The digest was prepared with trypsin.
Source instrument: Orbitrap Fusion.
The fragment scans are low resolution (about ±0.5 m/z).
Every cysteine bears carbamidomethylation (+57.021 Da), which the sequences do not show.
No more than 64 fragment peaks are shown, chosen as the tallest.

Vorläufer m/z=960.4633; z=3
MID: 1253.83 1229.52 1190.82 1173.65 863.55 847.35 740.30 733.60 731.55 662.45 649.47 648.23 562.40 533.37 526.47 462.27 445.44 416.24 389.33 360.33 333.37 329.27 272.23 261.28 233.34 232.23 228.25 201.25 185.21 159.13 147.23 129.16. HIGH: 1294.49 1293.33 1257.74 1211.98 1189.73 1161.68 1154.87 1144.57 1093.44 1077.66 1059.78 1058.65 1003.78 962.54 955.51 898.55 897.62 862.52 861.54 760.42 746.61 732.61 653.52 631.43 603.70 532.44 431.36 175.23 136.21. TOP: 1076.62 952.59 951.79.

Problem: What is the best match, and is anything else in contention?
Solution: FNAEQGISSINDGEEVLNTETVTAQGR (firm)

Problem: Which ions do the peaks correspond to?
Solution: y(1) = 175.23 | y(2) = 232.23 | y(3) = 360.33 | y(4) = 431.36 | y(5) = 532.44 | y(6) = 631.43 | y(7) = 732.61 | y(8) = 861.54 | y(9) = 962.54 | y(10) = 1076.62 | y(11) = 1189.73 | b(3) = 333.37 | b(4) = 462.27 | b(7) = 760.42 | b(8) = 847.35 | b(11) = 1161.68 | y(10)-H2O = 1058.65 | b(11)-NH3 = 1144.57 | a(5) = 562.40 | y(5) isotope = 533.37 | y(7) isotope = 733.60 | y(10) isotope = 1077.66 | y(11) isotope = 1190.82

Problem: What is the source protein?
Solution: Uncharacterized protein (AN1_LOCUS1855, A0A654EBN1), residues 657 to 683; it is shared, with other genes numbering 2.